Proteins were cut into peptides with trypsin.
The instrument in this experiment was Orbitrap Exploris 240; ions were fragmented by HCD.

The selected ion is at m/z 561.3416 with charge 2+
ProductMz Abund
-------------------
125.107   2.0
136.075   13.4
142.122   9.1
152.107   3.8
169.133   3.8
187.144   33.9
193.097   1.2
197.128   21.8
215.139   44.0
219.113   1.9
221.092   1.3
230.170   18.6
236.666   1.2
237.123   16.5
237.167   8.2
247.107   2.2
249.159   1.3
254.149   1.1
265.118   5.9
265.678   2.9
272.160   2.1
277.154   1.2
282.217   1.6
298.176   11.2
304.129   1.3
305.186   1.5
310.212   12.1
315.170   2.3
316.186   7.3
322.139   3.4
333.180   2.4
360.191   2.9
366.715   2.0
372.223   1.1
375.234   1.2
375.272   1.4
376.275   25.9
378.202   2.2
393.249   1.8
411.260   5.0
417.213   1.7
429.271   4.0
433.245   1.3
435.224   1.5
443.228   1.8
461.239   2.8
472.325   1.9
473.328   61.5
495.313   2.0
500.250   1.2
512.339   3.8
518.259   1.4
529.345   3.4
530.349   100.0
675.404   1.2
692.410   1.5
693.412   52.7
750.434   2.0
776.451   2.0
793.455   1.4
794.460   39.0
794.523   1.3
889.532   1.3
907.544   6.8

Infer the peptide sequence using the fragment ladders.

Converting the precursor at m/z 561.3416 (2+) to neutral mass gives 1120.669 Da.

The y series is read from the C-terminus and starts from water plus a proton (19.018):
y1 376.275: +357.257 = K(+229.16)
y2 473.328: +97.053 = P
y3 530.349: +57.021 = G
y4 693.412: +163.063 = Y
y5 794.460: +101.048 = T
y6 907.544: +113.084 = L/I
MH+ - last y ion: 214.13 = possibly L/I + T (order not shown)

Series: b; read from: N-terminus; start: a proton (1.007):
b2 215.139: +214.132 = possibly L/I + T (order not shown)
b4 429.271: +214.132 = possibly L/I + T (order not shown)

Reading, N- to C-terminus: [214.132 Da]LTYGPK[TMT6plex] (unresolved stretches are given as masses). Each L may be isoleucine.

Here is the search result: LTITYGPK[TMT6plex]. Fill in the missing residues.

214.132 = LT (calculated 214.132)
The whole peptide comes to 1120.670 Da, against 1120.669 measured.

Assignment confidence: 0.99
Fragment assignments: y3 (530.35); y2 (473.33); y4 (693.41); b2 (215.14); y5 (794.46); a2 (187.14); y1 (376.28); b2-H2O (197.13); cleaved tag (230.17); internal TY-CO (237.12); imm Y (136.08); b3-H2O (310.21); internal TIT-H2O (298.18); internal TIT (316.19); y6 (907.54); internal TY (265.12); b4-H2O (411.26); b4 (429.27); y3-H2O (512.34); internal TYG (322.14); internal ITY-H2O (360.19); internal ITY (378.20); internal TY-H2O (247.11); y5-H2O (776.45); internal ITYG (435.22); y6-H2O (889.53); internal YG (221.09); internal TYG-H2O (304.13); internal YG-CO (193.10); y4-H2O (675.40)